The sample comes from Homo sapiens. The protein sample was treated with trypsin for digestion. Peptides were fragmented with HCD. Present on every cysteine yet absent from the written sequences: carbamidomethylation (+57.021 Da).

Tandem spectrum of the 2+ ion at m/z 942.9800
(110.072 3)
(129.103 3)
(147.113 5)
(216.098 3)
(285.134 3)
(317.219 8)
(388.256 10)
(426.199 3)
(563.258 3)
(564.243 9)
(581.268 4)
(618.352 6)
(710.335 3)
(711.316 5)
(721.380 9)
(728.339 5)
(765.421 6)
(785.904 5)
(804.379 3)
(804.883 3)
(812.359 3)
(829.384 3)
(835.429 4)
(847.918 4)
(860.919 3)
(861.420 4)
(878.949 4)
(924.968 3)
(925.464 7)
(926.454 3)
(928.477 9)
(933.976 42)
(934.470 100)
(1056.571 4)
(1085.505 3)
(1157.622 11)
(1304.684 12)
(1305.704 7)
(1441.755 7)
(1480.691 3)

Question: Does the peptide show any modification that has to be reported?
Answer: The answer is no.

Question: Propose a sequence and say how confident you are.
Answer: QSVEHFTKYFTEAGLK - 0.99

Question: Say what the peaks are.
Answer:
110.072  imm H
129.103  y1-18
147.113  y1
216.098  b2
285.134  int. HF
317.219  y3
388.256  y4
426.199  b4-18
563.258  b5-18
564.243  b5-17
581.268  b5
618.352  y6
710.335  b6-18
711.316  b6-17
721.380  y12^2
728.339  b6
765.421  y7
785.904  y13^2
804.379  b14-18^2
804.883  b14-17^2
812.359  b7-17
829.384  b7
835.429  y14^2
860.919  b15-18^2
861.420  b15-17^2
878.949  y15^2
928.477  y8
933.976  precursor-18^2
934.470  precursor-17^2
1056.571  y9
1157.622  y10
1304.684  y11
1441.755  y12
1480.691  b12-17